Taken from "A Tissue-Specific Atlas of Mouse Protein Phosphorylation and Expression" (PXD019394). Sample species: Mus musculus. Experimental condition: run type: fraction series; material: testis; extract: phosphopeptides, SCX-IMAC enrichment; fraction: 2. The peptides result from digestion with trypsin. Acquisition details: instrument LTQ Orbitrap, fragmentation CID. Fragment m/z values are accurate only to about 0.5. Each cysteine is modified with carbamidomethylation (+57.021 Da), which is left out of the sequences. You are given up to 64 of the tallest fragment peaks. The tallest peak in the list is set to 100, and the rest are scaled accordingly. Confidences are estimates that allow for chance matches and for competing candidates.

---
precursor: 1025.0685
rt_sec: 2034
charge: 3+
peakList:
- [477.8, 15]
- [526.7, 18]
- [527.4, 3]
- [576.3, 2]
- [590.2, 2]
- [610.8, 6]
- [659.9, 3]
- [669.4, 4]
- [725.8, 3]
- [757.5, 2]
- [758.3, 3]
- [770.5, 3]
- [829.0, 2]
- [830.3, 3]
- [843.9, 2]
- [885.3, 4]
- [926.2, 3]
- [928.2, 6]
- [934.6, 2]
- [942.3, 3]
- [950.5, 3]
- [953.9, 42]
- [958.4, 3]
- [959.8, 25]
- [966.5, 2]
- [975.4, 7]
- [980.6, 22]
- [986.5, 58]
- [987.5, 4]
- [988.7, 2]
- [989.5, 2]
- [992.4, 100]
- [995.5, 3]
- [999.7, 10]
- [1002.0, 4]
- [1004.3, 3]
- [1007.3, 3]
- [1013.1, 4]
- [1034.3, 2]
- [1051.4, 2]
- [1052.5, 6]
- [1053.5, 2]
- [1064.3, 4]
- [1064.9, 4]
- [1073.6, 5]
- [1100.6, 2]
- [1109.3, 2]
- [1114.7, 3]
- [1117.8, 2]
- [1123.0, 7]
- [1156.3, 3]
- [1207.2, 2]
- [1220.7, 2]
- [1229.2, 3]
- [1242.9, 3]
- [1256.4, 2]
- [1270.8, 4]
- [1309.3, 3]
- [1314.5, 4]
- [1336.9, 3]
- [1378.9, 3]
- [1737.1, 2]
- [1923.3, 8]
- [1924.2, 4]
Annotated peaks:
y9: 1052.5
y9^2+: 526.7
y10^2+: 576.3
y11^2+: 659.9
y16^2+: 959.8
y18^2+: 1073.6
y19^2+: 1123.0
y24^2+: 1314.5
b6: 590.2
b8: 758.3
b10: 928.2
y7-H2O: 770.5
y9-H3PO4^2+: 477.8
y11-H3PO4^2+: 610.8
y13-H3PO4^2+: 725.8
y27-H2O^3+ or y27-NH3^3+: 986.5
prec-H3PO4^3+: 992.4
Ranking:
- VGECSGPAAVNNS(ph)SDTES(ph)VPS(ph)PRSEATK	unlikely, 25%
- VGECSGPAAVNNSS(ph)DTES(ph)VPS(ph)PRSEATK	unlikely, 20%
- VGECSGPAAVNNS(ph)SDTES(ph)VPSPRS(ph)EATK	unlikely, 10%
- VGECSGPAAVNNSS(ph)DTES(ph)VPSPRS(ph)EATK	unlikely, 5%